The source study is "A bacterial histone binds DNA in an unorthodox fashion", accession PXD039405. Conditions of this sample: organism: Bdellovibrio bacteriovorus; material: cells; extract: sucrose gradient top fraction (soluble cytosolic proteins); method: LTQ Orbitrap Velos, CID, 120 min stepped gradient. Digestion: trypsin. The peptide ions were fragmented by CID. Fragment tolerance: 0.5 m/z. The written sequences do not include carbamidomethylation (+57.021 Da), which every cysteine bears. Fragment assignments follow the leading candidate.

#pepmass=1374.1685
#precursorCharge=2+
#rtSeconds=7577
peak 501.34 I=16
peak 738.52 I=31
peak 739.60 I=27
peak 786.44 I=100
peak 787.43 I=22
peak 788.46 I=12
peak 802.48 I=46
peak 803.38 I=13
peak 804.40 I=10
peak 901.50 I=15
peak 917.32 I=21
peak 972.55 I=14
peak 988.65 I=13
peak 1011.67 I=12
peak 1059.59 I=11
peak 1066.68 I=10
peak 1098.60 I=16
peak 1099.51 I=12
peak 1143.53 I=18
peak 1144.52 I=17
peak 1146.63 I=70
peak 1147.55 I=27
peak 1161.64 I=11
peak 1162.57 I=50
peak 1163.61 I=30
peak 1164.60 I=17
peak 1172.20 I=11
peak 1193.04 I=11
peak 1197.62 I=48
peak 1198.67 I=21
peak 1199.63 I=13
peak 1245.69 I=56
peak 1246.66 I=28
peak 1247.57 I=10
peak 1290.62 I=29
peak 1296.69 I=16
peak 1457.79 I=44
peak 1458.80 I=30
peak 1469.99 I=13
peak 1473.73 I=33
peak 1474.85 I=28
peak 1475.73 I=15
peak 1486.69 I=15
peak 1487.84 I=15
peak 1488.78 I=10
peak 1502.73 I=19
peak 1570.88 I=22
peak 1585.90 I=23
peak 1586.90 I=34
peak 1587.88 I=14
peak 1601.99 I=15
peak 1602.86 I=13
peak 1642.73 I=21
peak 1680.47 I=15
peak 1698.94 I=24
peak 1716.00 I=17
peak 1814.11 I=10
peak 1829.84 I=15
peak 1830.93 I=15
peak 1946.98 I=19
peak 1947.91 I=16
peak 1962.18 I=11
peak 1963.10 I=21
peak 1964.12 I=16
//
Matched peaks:
  501.34 y4
  786.44 y7 +GPM
  901.50 y8 +D
  972.55 y9 +A
  1059.59 y10 +S
  1146.63 y11 +S
  1245.69 y12 +V
  1457.79 y14 +LV
  1570.88 y15 +I
  1698.94 y17 +GA
  787.43 b8
  1290.62 b13
  1502.73 b15 +LV
  1601.99 b16 +V
  1829.84 b19-17
  788.46 b8 iso1
  1147.55 y11 iso1
  1246.66 y12 iso1
  1458.80 y14 iso1
  1602.86 b16 iso1
  1830.93 b19-17 iso1
Call: NMITGAAQM(ox)DGAILVVSSADGPMPQTR
How sure: likely, 70%
Could also be: NM(ox)ITGAAQMDGAILVVSSADGPMPQTR [long shot, 30%]
Taxon: Bdellovibrio bacteriovorus